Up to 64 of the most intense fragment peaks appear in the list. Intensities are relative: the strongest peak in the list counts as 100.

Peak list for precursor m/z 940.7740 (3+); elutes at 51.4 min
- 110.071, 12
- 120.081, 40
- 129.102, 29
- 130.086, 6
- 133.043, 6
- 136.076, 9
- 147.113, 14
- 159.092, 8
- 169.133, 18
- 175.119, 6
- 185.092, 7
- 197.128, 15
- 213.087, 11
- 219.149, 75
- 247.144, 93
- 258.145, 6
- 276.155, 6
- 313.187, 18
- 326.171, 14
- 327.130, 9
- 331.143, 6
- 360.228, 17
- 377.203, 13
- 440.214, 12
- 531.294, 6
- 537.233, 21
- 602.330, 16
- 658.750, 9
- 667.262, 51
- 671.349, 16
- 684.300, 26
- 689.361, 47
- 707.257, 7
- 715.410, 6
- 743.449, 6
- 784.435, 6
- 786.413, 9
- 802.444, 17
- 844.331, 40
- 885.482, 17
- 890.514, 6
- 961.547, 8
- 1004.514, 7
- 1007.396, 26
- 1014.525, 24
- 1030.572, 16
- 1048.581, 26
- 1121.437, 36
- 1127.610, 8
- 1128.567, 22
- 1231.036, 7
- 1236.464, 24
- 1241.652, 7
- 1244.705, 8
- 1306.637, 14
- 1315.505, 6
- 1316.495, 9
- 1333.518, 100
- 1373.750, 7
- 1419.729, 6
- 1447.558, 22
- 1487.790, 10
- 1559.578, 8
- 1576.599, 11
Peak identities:
* 120.081 = immonium F
* 129.102 = y1-H2O+
* 130.086 = y1-NH3+
* 133.043 = immonium C(cam)
* 136.076 = immonium Y
* 147.113 = y1+
* 169.133 = int(PV-CO)
* 185.092 = int(PS)
* 197.128 = int(PV)
* 213.087 = int(PD)
* 219.149 = a2+
* 247.144 = b2+
* 258.145 = y2-H2O+
* 276.155 = y2+
* 313.187 = int(PSK)
* 326.171 = int(PVE)
* 327.130 = int(NPD)
* 360.228 = b3+
* 377.203 = y3+
* 440.214 = int(PVEN)
* 531.294 = int(PSKAF)
* 537.233 = y4+
* 602.330 = int(PSKAFA)
* 658.750 = y10-NH3++
* 667.262 = y10++
* 684.300 = y5+
* 743.449 = b7+
* 844.331 = y6+
* 890.514 = b8+
* 961.547 = b9+
* 1007.396 = y7+
* 1030.572 = b10-H2O+
* 1048.581 = b10+
* 1121.437 = y8+
* 1231.036 = y21++
* 1236.464 = y9+
* 1244.705 = b12+
* 1315.505 = y10-H2O+
* 1316.495 = y10-NH3+
* 1333.518 = y10+
* 1373.750 = b13+
* 1447.558 = y11+
* 1487.790 = b14+
* 1559.578 = y12-NH3+
* 1576.599 = y12+
Best candidate: FVLPSKAFASPVENPDNYC[Carbamidomethyl]FC[Carbamidomethyl]TEK (0.99)
Precursor mass error: +2.4 ppm
Bond coverage: 18 of 23
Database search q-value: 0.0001
Protein: Platelet glycoprotein 4 (CD36, P16671)
Position in protein: 293-316

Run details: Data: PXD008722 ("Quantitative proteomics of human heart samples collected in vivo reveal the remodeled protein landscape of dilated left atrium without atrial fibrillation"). Organism(s): Homo sapiens. Sample details: material: right atrium biopsy; clinical group: mitral valve regurgitation; fraction: 5. Protease used: trypsin. Note that the data were acquired on Q Exactive with HCD fragmentation.